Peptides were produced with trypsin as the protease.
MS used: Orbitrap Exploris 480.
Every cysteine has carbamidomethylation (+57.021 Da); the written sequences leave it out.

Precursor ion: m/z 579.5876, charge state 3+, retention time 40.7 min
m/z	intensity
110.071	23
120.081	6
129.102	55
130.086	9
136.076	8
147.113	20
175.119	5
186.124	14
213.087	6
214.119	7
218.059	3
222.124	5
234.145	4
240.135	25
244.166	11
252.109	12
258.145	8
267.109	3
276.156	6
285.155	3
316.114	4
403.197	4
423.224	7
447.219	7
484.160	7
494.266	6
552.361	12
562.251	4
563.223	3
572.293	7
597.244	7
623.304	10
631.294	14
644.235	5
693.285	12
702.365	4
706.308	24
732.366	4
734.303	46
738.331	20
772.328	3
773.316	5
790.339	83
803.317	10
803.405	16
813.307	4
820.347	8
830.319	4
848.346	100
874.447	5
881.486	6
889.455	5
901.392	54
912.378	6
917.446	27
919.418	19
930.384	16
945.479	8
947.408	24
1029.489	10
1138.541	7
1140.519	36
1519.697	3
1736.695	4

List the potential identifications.
GCHELHNVPDMGNEK (prob. 99%)

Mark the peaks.
110.071	imm H
129.102	y1-H2O
130.086	y1-NH3
147.113	y1
186.124	internal NV-CO
213.087	internal PD
214.119	internal NV
218.059	b2
252.109	internal HN
258.145	y2-H2O
267.109	internal HE
276.156	y2
447.219	y4
484.160	b4
597.244	b5
644.235	internal PDMGNE
693.285	y6
706.308	a6
734.303	b6
772.328	y7-H2O
773.316	y7-NH3
790.339	y7
820.347	a7
848.346	b7
919.418	a8
930.384	b8-NH3
947.408	b8
1140.519	y10
1519.697	y13
Another precursor seems to contribute: EKYDEAFEK (2+, m/z 579.77): y3 423.224, y5 623.304, y6 738.331, y7 901.392, y8 1029.489